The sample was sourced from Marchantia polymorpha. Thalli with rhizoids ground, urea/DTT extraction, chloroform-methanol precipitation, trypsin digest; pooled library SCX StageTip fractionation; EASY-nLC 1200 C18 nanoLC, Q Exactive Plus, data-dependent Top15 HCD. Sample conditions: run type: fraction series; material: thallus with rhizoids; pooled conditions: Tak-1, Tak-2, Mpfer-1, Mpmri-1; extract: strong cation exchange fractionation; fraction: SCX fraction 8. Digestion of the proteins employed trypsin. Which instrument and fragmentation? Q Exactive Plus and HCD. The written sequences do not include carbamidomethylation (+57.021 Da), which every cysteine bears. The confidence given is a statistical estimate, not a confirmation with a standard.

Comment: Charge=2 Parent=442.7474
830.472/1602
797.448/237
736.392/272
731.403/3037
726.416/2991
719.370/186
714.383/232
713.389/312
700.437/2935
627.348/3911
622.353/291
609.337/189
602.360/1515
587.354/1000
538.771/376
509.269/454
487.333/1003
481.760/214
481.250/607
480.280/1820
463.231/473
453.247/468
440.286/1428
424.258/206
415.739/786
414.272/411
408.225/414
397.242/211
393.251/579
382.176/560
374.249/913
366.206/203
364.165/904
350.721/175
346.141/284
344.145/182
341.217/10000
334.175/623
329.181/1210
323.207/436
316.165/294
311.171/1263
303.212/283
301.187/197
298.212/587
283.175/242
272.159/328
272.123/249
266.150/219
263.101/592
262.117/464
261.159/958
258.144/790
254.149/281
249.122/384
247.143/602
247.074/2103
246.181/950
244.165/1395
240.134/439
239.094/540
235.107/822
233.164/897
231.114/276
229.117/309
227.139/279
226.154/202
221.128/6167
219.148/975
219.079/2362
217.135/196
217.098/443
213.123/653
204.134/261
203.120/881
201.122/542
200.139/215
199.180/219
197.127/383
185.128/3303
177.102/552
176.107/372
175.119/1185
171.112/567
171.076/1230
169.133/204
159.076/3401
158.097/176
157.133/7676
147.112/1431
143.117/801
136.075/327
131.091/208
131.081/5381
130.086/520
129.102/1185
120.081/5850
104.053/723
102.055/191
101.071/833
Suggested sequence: SAVFSFVK (prob. 99%)
Modifications: none | Calculated monoisotopic mass: 883.4804 Da | Precursor error: -0.1 ppm | Cleavages seen: 7 of 7 | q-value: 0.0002 | Observed mass: 883.480 Da | Order not fixed by the main ion series: none
Fragment matches: 120.081 -> F immonium | 129.102 -> y1-H2O | 130.086 -> y1-NH3 | 131.081 -> a2 | 147.112 -> y1 | 159.076 -> b2 | 240.134 -> b3-H2O | 246.181 -> y2 | 258.144 -> b3 | 316.165 -> internal-VFS-H2O | 334.175 -> internal-VFS | 364.165 -> internal-FSF-H2O | 382.176 -> internal-FSF | 393.251 -> y3 | 480.280 -> y4 | 609.337 -> y5-H2O | 627.348 -> y5 | 726.416 -> y6 | 797.448 -> y7
Likely co-fragmented peptide: TFDMVEDIAKR, charge 3, m/z 442.22; its peaks: 175.119 -> y1 | 249.122 -> b2 | 303.212 -> y2 | 374.249 -> y3 | 487.333 -> y4 | 602.360 -> y5 | 731.403 -> y6 | 830.472 -> y7